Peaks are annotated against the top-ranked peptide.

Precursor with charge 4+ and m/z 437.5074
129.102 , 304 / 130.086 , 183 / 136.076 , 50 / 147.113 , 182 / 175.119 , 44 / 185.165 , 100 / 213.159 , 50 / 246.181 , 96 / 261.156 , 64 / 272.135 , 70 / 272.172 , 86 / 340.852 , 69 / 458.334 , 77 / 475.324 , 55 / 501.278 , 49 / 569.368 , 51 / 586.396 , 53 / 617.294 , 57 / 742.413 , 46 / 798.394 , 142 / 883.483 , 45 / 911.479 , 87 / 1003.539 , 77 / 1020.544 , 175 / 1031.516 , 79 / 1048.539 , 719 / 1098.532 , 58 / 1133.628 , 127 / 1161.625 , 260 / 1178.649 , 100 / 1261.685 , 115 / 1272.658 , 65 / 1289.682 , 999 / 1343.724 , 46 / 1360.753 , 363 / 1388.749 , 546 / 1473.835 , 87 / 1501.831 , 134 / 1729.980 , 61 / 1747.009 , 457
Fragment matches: y1 +K (147.11) | y2 +V (246.18) | y4 +VI (458.33) | y5 +Q (586.40) | b2 +RD (272.14) | b6 (798.39) | b7 +L (911.48) | b8 +H (1048.54) | b9 +L (1161.63) | b10 +Q (1289.68) | b11 +V (1388.75) | b12 +I (1501.83) | b12+++ (501.28) | y1-H2O (129.10) | y1-NH3 (130.09) | y5-NH3 (569.37) | b8-NH3 (1031.52) | b10-NH3 (1272.66) | b12-H2O++ (742.41) | a7 (883.48) | a8 (1020.54) | a9 (1133.63) | a10 (1261.69) | a11 (1360.75) | a12 (1473.84) | prec (1747.01) | int VI-CO (185.17) | int VI (213.16)
Potential peptides:
* RDQQNRLHLQVIVK 99%
Molecular formula: C75H131N27O21
Share of listed intensity explained: 88%
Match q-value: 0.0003
Source protein: Vitellogenin (NEMVEDRAFT_v1g205229, A7S177)
Position in protein: 1364-1377
Organism: Nematostella vectensis
Order not shown by the fragments: R1-D2, Q3-R6

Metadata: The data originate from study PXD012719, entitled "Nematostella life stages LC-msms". The sample was prepared from Nematostella vectensis. Proteins were digested with trypsin. Instrument used: Q Exactive. The peak lists were processed by MaxQuant, which moves fragments of known charge to their 1+ m/z.